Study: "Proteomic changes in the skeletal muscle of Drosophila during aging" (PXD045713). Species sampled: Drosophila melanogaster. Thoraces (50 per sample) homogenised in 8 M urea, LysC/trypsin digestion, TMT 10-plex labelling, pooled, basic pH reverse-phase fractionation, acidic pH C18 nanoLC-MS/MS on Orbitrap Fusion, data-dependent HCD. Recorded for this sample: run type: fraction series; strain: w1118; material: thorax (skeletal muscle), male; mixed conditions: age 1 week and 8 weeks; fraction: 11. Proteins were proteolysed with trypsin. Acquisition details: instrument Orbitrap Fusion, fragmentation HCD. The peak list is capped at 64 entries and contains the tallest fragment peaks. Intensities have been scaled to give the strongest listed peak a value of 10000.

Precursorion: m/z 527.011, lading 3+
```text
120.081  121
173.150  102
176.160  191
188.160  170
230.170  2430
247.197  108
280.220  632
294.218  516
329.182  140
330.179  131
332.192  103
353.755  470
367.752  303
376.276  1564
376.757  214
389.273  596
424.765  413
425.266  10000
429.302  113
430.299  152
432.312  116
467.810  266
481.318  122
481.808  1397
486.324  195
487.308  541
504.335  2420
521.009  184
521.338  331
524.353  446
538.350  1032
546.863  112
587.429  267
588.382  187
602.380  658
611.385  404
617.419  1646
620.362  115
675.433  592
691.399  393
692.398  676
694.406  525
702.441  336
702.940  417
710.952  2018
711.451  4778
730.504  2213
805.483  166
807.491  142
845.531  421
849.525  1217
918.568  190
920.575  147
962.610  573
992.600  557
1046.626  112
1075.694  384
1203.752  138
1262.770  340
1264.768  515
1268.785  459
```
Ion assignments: y1 +K(tmt) = 376.276; y2 +Q = 504.335; y3 +I = 617.419; y4 +I = 730.504; y5 +D = 845.531; y6 +F = 992.600; b1 +(tmt)-K(tmt) = 587.429; b1^2+ = 294.218; b2^2+ +F = 367.752; b3 +D = 849.525; b3^2+ = 425.266; b4 +I = 962.610; b4^2+ = 481.808; b5 +I = 1075.694; b5^2+ = 538.350; b6 +Q = 1203.752; b6^2+ = 602.380; y2-18 = 486.324; y2-17 = 487.308; prec-18^3+ = 521.009; prec-17^3+ = 521.338; Imm-F = 120.081; tag ion = 230.170
Peptide: (tmt)-K(tmt)FDIIQK(tmt), probability 99%
Modifications: a TMT 6/10/11-plex tag on the N-terminus, a TMT 6/10/11-plex tag on K1 and a TMT 6/10/11-plex tag on K7
Formula: C66[13C]12H130N13[15N]3O17
Cleavages seen: 6 of 6
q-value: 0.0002
Source protein: GH04176p (Sip1, Q7K5M6)
Location: 289-295
Organism: Drosophila melanogaster
Measured neutral mass: 1578.011 Da
Order not fixed by the main ion series: none